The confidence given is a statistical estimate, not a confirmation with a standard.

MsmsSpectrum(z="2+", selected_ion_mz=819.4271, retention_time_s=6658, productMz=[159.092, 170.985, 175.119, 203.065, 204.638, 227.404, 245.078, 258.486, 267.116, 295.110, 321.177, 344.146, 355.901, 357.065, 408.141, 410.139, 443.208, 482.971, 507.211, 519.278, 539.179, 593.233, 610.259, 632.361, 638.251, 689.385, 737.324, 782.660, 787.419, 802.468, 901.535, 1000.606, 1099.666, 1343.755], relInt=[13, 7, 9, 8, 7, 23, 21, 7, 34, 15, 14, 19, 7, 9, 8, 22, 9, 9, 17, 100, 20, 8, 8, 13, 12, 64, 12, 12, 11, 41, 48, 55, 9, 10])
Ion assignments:
519.278,y5
689.385,y7
1000.606,y10
901.535,y9
802.468,y8
267.116,a2
410.139,b3
245.078,int(DE)
539.179,b4
344.146,int(DEV)
507.211,int(YDEV)
295.110,b2
321.177,y3
632.361,y6
638.251,b5
737.324,b6
1343.755,y13
1099.666,y11
408.141,int(YDE)
610.259,a5
Possible peptides:
  MYDEVVVLGLPTSSK, near certain, 99%
Formula: C73H120N16O24S
Calculated mass: 1636.8382 Da
Precursor error: +0.9 ppm
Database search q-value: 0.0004
Neutral mass: 1636.840 Da
Order taken from the database: M1-Y2, P11-T12, S13-K15

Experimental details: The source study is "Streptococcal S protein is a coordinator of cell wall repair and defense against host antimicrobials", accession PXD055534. The origin of the sample is Streptococcus pneumoniae D39. Recorded for this sample: strain: D39; material: cell lysate; medium: C+Y medium; time: exponential phase (OD600 0.2); extract: GFP-Trap pull-down. The protease here was trypsin. Run on Orbitrap Exploris 480.